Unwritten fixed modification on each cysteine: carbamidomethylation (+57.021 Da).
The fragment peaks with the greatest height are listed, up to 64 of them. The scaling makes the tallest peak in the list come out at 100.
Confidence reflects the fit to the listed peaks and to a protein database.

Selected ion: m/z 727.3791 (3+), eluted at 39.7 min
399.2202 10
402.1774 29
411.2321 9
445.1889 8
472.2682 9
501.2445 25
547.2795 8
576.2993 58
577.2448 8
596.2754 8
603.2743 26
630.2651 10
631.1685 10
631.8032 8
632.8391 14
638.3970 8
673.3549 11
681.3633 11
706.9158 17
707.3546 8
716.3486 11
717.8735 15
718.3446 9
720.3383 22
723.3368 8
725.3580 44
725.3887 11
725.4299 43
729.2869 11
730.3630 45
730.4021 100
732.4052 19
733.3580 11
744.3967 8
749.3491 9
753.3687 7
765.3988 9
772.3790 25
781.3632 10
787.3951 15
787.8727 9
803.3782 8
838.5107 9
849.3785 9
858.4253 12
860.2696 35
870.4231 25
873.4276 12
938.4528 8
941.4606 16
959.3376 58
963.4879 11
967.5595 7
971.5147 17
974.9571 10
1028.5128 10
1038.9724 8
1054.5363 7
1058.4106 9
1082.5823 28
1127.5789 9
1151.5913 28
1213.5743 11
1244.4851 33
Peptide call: ARPSLISIEDPQTPENDIGK
P(correct): 90%
PTMs: none; Theoretical neutral mass: 2179.1121 Da; Cleavages seen: 8 of 19; Precursor neutral mass: 2179.115 Da; Residues whose order the peaks leave open: A1-I6, P14-K20
Annotation:
y7 772.3790
y8 873.4276
y9++ 501.2445
y11 1213.5743
b6 638.3970
b7 725.4299
b8 838.5107
b9 967.5595
b10 1082.5823
b14-H2O++ 744.3967

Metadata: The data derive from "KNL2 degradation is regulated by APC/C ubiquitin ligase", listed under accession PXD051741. The origin of the sample is Arabidopsis thaliana. Conditions of this sample: extract: IgG bead affinity purification, in-gel tryptic digest. enzyme=trypsin. Tandem mass spectra were obtained on maXis.